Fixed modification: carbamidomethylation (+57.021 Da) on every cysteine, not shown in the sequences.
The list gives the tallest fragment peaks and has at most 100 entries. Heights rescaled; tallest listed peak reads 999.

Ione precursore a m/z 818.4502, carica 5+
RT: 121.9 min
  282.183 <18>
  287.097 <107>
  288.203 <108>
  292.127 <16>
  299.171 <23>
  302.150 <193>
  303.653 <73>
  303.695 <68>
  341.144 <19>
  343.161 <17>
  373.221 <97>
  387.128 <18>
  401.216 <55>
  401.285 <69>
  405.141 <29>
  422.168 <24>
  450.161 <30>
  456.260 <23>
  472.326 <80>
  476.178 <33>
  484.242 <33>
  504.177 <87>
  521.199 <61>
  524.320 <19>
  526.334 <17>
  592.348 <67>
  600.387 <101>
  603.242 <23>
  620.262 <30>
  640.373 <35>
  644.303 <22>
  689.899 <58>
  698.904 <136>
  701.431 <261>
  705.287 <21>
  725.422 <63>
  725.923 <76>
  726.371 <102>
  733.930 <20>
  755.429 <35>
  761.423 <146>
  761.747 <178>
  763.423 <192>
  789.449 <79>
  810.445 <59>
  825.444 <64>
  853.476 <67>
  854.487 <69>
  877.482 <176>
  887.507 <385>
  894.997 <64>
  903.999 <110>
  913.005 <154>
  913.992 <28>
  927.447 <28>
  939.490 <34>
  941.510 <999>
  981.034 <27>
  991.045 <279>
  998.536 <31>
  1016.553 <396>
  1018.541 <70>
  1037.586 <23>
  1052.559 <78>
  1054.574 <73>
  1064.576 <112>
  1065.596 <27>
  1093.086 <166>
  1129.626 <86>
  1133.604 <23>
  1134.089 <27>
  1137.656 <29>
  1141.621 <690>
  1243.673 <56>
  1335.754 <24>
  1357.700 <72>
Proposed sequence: NKPLASDVNLKVVAQQTPGFVGADLENVLNEAALVAARR
Conf.: 0.99
PTMs: none
Precursor mass error: -0.8 ppm
Intensity explained: 60%
Backbone bonds with an ion: 20 of 38
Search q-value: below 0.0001
Source protein: ATP-dependent zinc metalloprotease FtsH (ftsH, A0AAX1K1F0)
Precursor neutral mass: 4087.215 Da
Order not shown by the fragments: N1-A5, S6-D7, K11-V12, D24-L25, N27-V28, L29-R39
Annotated peaks: 282.183 -> internal PLA, 299.171 -> internal VAQ, 302.150 -> internal PGF, 343.161 -> internal ENV, 401.216 -> internal PGFV, 456.260 -> y4-NH3, 484.242 -> internal PLASD, 524.320 -> b5, 592.348 -> y11(2+), 640.373 -> b12(2+), 689.899 -> b13(2+), 698.904 -> y13(2+), 725.422 -> b14(2+), 725.923 -> b14(2+) M+1, 726.371 -> b7, 755.429 -> b22(3+), 761.423 -> y22(3+), 763.423 -> y14(2+), 789.449 -> b15(2+), 825.444 -> b8, 853.476 -> b16(2+), 877.482 -> y16(2+), 894.997 -> b17-H2O(2+), 903.999 -> b17(2+), 913.005 -> y17(2+), 939.490 -> b9, 941.510 -> y18(2+), 981.034 -> b19(2+), 991.045 -> y19(2+), 1052.559 -> b10, 1054.574 -> b20(2+), 1064.576 -> y20(2+), 1093.086 -> y21(2+), 1141.621 -> y22(2+)

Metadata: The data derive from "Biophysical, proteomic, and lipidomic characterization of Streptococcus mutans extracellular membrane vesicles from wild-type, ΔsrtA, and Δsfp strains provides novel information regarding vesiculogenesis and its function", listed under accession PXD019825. Species sampled: Streptococcus mutans serotype C. Conditions of this sample: material: cytoplasmic membrane; medium: Terleckyj defined medium; genotype: wild type. Proteins were cut into peptides with trypsin. Run on Q Exactive HF.